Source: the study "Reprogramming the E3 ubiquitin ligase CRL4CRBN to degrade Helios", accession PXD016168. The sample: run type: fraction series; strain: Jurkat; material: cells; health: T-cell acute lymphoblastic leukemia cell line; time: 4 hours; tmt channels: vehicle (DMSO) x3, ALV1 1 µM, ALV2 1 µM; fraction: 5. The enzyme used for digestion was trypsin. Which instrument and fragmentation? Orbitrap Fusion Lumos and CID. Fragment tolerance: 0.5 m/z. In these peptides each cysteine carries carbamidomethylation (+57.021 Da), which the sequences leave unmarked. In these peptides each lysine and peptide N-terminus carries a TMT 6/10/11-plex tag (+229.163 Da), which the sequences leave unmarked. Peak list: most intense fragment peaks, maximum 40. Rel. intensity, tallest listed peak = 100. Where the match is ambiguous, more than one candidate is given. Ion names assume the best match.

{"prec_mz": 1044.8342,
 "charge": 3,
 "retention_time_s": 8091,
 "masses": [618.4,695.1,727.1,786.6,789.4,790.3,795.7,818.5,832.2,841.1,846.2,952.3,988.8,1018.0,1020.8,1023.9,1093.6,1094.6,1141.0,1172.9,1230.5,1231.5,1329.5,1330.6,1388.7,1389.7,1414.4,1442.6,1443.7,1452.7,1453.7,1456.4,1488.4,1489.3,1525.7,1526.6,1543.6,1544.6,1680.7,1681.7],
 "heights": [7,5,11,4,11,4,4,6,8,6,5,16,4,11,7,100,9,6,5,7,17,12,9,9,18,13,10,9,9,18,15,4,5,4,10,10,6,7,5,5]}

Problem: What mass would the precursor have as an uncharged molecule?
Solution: First m/z − 1.00728, then × 3: 3131.481 Da.

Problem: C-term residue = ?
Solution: Lysine, i.e. K.

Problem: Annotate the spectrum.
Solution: y3 = 618.4 | y10 2+ = 727.1 | y11-H2O 2+ = 786.6 | b5 = 789.4 | b5 isotope = 790.3 | y11 2+ = 795.7 | y5 = 818.5 | b12 2+ = 841.1 | y12 2+ = 846.2 | y14 2+ or b6 = 952.3 | y7 = 1093.6 | y7 isotope = 1094.6 | y17 2+ = 1172.9 | b8 = 1230.5 | b8 isotope = 1231.5 | b9 = 1329.5 | b9 isotope = 1330.6 | b10 = 1442.6 | b10 isotope = 1443.7 | y10 = 1452.7 | y10 isotope = 1453.7 | b11-H2O = 1525.7 | b11-H2O isotope = 1526.6 | b11 = 1543.6 | b11 isotope = 1544.6 | b12 = 1680.7 | b12 isotope = 1681.7

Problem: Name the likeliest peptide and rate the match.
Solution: DEAEDYYDVITHPM[Oxidation]DFQTVQNK
Chance of being right: 0.99
Alternatives: none

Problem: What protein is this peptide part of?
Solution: Tyrosine-protein kinase BAZ1B (BAZ1B, Q9UIG0), residues 1371 to 1392.

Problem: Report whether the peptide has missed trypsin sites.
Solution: No site was missed.

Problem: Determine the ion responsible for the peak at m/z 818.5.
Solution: That's y5 at m/z 818.5, in other words the last 5 residues (TVQNK), charge 1+.